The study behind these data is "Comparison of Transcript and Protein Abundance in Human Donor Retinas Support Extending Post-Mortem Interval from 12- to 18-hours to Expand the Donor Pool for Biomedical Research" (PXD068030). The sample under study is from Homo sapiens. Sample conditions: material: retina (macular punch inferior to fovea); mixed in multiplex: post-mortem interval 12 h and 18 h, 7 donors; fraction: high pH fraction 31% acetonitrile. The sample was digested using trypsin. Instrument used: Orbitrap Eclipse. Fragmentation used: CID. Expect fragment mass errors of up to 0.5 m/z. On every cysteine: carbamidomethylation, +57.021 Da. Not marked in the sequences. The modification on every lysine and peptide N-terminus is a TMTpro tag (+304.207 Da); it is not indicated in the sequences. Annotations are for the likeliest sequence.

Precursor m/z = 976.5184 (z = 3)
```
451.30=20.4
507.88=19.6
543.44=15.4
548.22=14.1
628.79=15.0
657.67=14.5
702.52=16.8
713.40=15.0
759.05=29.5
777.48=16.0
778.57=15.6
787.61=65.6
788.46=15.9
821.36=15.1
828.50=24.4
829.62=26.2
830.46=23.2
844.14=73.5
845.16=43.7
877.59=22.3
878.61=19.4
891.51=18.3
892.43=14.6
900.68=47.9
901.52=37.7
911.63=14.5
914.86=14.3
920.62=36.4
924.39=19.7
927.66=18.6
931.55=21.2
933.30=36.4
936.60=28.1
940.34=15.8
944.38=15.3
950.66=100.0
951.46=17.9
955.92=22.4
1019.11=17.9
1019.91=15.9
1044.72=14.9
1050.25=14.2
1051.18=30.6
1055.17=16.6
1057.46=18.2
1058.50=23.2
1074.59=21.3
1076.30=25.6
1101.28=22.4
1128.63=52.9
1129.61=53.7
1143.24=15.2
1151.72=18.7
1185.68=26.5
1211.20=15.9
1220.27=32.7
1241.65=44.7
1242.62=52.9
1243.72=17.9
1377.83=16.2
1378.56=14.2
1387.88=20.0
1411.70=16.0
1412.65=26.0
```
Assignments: b7++ at 507.88, b8++ at 543.44, b11++ at 702.52, b13++ at 787.61, y8 at 828.50, b14++ at 844.14, b6 at 877.59, b15-H2O++ at 891.51, b15++ at 900.68, y10 at 1057.46, y11 at 1128.63, y24++ at 1211.20, y12 at 1241.65, y14 at 1411.70
Ranking:
- AMEAIGHAGTCLGILANDGVLLAAER (prob. 90%)
Mods: only the fixed ones | Molecular formula: C119[13C]7H212N34[15N]2O39S2 | Calculated mass: 2926.5329 Da | Precursor error: +0.1 ppm | Matched intensity: 27% | Backbone bonds with an ion: 11 of 25 | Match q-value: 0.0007 | Protein's organism: Homo sapiens | Specificity: one end was not made by the enzyme | Residues whose order the peaks leave open: A1-M2, E3-G6, G9-C11, N17-D18, G19-R26